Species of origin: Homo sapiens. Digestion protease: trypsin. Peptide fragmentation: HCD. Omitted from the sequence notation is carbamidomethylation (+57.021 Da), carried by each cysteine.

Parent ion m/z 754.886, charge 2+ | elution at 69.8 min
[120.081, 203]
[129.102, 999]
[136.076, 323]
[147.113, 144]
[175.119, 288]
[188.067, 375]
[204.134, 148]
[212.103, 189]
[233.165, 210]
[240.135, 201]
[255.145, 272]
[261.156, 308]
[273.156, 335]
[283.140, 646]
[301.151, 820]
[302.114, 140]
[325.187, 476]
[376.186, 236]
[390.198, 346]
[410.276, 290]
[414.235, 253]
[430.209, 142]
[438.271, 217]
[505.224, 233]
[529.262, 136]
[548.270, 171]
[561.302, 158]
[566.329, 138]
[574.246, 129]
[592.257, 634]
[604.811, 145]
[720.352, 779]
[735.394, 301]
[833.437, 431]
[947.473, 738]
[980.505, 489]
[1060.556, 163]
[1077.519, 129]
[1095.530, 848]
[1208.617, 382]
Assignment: [+43.0058]-GSLLDFLKSDEGGK
Confidence in the match: firm, 99%
Elemental formula: C65H105N17O24
Calculated monoisotopic mass: 1507.7518 Da
Matched intensity: 69%
Backbone bonds with an ion: 12 of 13
From protein: Tyrosine-protein kinase Lyn (LYN, P07948)
Location: 325-338
Taxon: Homo sapiens
Neutral mass: 1507.757 Da
Order taken from the database: G1-S2
Ion assignments: 147.113 = y(1), 204.134 = y(2), 261.156 = y(3), 390.198 = y(4), 505.224 = y(5), 592.257 = y(6), 720.352 = y(7), 833.437 = y(8), 980.505 = y(9), 1095.530 = y(10), 548.270 = y(10)++, 1208.617 = y(11), 604.811 = y(11)++, 188.067 = b(2), 301.151 = b(3), 414.235 = b(4), 529.262 = b(5), 129.102 = y(1)-H2O, 574.246 = y(6)-H2O, 1077.519 = y(10)-H2O, 283.140 = b(3)-H2O, 273.156 = a(3), 376.186 = LDF internal, 120.081 = immonium F